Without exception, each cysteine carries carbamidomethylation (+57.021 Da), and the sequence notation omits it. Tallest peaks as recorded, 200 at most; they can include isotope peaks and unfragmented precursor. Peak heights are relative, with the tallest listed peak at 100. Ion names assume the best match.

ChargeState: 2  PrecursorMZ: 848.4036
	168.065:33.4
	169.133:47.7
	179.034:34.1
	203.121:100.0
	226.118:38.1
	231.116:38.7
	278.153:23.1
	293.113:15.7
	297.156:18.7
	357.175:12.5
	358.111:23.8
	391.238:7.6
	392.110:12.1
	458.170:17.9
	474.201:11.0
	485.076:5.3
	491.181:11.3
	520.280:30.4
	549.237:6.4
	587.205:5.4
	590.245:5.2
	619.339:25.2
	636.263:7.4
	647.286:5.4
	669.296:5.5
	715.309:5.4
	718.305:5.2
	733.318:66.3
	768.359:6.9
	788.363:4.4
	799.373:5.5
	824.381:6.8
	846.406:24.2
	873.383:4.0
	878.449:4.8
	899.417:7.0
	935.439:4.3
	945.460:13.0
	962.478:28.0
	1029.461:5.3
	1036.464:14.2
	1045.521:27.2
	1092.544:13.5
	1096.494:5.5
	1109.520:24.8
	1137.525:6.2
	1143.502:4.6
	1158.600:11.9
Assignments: y2+ = 278.153; y3+ = 391.238; y4+ = 520.280; y8+ = 962.478; y9+ = 1109.520; b2+ = 231.116; b4+ = 474.201; y8-NH3+ = 945.460; y9-CH4SO+ = 1045.521; y10-CH4SO+ = 1158.600; a2+ = 203.121; int(ENI) = 357.175; int(M[Oxidation]DE) = 392.110; int(M[Oxidation]DEV) = 491.181
Interpretation: MVENIM[Oxidation]DEVVEIMK (99%)
Mods: oxidation on M6 | Formula: C71H122N16O25S3 | Calculated monoisotopic mass: 1694.7929 Da | Error: -0.2 ppm | Intensity explained: 42% | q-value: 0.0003 | Source protein: Apolipoprotein B-100 (LOC106571178, A0A1S3M854) | Residues whose order the peaks leave open: M1-V2, E3-N4, D7-V10, M13-K14

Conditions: Taxon: Salmo salar. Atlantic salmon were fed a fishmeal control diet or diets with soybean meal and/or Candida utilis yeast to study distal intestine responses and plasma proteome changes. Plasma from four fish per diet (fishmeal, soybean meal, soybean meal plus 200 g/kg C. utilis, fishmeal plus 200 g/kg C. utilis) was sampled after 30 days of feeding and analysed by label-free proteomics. Experimental condition: material: blood plasma. Digestion protease: trypsin. MS/MS acquired on Q Exactive.